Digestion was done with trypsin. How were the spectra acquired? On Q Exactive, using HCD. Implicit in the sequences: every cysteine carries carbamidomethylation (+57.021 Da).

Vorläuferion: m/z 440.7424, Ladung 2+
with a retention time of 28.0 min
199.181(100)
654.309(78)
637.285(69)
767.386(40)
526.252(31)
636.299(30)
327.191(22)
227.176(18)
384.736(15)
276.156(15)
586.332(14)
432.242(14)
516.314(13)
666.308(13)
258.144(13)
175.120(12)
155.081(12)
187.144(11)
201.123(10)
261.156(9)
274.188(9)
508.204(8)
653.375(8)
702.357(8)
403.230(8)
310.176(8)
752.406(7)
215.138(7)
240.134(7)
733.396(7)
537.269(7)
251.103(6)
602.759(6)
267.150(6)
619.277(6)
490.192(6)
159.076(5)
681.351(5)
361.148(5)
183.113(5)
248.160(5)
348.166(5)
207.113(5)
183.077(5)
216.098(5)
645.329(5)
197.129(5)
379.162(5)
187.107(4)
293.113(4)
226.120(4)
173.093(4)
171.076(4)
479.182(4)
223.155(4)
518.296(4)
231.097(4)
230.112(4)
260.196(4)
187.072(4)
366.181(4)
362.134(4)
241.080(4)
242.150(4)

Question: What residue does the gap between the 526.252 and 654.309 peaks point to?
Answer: Taking the difference yields 128.057, in agreement with glutamine (Q), residue mass 128.059.

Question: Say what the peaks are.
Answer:
ion	m/z
y2	276.156
y4	526.252
y5	654.309
b2	227.176
y2-H2O	258.144
y5-H2O	636.299
y5-NH3	637.285
a2	199.181
int(QS)	216.098
int(IQ)	242.150
int(SY)	251.103
int(YE)	293.113
int(QSY-H2O)	361.148
int(QSY)	379.162
int(QSYE)	508.204

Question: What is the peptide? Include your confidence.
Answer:
#1 LIQSYEK (0.95)

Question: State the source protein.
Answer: Valine--tRNA ligase (valS, O67411), residues 1103 to 1109.

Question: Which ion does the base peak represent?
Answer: That peak, m/z 199.181, is a2: the first 2 residues (LI), charge 1+, minus CO.